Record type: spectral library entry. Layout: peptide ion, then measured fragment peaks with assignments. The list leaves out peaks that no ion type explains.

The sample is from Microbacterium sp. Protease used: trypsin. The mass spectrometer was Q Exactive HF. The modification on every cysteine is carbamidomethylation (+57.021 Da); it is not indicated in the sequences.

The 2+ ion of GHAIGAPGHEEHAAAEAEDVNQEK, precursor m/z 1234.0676
pico 195.089 intens. 47 b2
pico 248.115 intens. 8 b3-H2O
pico 266.126 intens. 79 b3
pico 351.217 intens. 7 a4
pico 379.210 intens. 22 b4
pico 387.196 intens. 8 y3-NH3
pico 436.234 intens. 9 b5
pico 479.276 intens. 35 a6
pico 507.269 intens. 100 b6
pico 518.258 intens. 42 y4
pico 617.330 intens. 36 y5
pico 732.360 intens. 22 y6
pico 798.403 intens. 8 b9
pico 932.435 intens. 13 y8
pico 1061.495 intens. 9 y9
pico 1132.520 intens. 13 y10
pico 1193.557 intens. 11 b12
pico 1203.538 intens. 21 y11
pico 1264.596 intens. 22 b13
pico 1274.585 intens. 9 y12
pico 1335.635 intens. 22 b14
pico 1406.679 intens. 25 b15
pico 1411.653 intens. 32 y13
pico 1535.713 intens. 11 b16
pico 1735.778 intens. 8 b18
pico 1806.791 intens. 10 y16
pico 1850.819 intens. 35 b19
pico 1949.896 intens. 12 b20
pico 1960.872 intens. 88 y18
pico 2088.925 intens. 28 y20
How sure: 99%